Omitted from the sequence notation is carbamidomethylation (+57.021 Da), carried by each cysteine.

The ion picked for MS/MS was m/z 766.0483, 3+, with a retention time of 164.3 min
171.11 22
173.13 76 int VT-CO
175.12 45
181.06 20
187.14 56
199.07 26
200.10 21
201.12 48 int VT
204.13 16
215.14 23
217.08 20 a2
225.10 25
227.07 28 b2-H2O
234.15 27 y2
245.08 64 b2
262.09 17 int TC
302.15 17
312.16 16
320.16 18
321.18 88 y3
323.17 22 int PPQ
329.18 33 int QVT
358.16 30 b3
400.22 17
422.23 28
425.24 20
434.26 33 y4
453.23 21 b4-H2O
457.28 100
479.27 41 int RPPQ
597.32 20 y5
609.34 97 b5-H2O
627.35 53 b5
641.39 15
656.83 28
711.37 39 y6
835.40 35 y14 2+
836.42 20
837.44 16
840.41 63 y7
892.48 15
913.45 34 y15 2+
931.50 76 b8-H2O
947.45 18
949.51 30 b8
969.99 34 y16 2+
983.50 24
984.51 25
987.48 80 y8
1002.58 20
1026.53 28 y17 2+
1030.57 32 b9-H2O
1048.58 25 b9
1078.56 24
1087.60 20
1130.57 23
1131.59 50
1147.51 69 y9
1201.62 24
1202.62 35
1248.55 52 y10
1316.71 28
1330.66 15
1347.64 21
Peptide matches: {"EDLIRPPQVTCFENYISSK": "confident, 99%"}
Modified residues: only the fixed ones
Elemental formula: C101H158N26O33S
Theoretical neutral mass: 2295.1205 Da
Bonds covered: 14 of 18
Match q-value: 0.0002

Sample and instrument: Source species: Phormidium sp. OSCR. Experimental condition: material: cell pellet; treatment: 13C-bicarbonate (2% 13C); setting: stirred photobioreactor, 16:8 h light:dark. For digestion, trypsin was used. The instrument was Q Exactive, and the fragmentation method was HCD.